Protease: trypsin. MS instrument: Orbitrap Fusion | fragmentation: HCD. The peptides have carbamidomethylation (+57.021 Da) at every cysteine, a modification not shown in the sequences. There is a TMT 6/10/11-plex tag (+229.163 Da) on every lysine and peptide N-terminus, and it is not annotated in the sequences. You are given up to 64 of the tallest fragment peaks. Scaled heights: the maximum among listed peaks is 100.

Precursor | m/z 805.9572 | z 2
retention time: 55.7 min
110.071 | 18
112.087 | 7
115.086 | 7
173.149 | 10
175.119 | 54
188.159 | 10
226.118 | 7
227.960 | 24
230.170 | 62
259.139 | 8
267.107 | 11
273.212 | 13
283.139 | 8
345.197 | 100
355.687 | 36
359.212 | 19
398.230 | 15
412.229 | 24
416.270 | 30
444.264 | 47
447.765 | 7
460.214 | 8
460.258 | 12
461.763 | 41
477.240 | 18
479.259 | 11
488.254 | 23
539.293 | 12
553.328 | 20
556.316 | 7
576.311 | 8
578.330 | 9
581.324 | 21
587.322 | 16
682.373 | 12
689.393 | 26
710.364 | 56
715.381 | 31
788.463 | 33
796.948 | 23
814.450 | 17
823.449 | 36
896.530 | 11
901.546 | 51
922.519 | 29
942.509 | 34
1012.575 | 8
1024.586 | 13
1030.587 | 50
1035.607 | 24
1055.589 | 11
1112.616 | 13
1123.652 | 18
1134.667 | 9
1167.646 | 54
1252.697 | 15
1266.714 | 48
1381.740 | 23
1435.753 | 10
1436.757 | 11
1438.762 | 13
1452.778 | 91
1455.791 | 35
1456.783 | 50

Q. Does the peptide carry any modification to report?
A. No, nothing to report.

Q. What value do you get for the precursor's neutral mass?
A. 1609.900 Da, where the mass equals 2 times (m/z − 1.00728).

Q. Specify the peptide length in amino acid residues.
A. 13 residues.

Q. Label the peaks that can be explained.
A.
- imm(H), 110.07
- imm(R-NH3), 112.09
- y1, 175.12
- intact tag, 230.17
- y2-NH3, 259.14
- internal HE, 267.11
- b1, 345.20
- a2, 416.27
- b2, 444.26
- y5-NH3, 460.21
- b6²⁺, 461.76
- y5, 477.24
- internal VHEI, 479.26
- a3, 553.33
- y6, 576.31
- b3, 581.32
- a4, 682.37
- y7, 689.39
- b4, 710.36
- y8, 788.46
- precursor-H2O²⁺, 796.95
- b5, 823.45
- y9, 901.55
- b6, 922.52
- y10-H2O, 1012.58
- y10, 1030.59
- b7, 1035.61
- b8, 1134.67
- y11, 1167.65
- y12, 1266.71

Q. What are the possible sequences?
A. DVHEIVLVGGSTR, firm

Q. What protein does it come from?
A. Endoplasmic reticulum chaperone BiP (Hsc70-3, P29844), residues 355 to 367 (other genes whose proteins hold it: 1).

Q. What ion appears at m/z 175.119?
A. That's y1 at m/z 175.119, in other words the last residue (R), charge 1+.

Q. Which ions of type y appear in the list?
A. y1, y5, y6, y7, y8, y9, y10, y11 and y12.

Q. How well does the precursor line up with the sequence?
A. The deviation from the calculated m/z of 805.9568 is +0.5 ppm.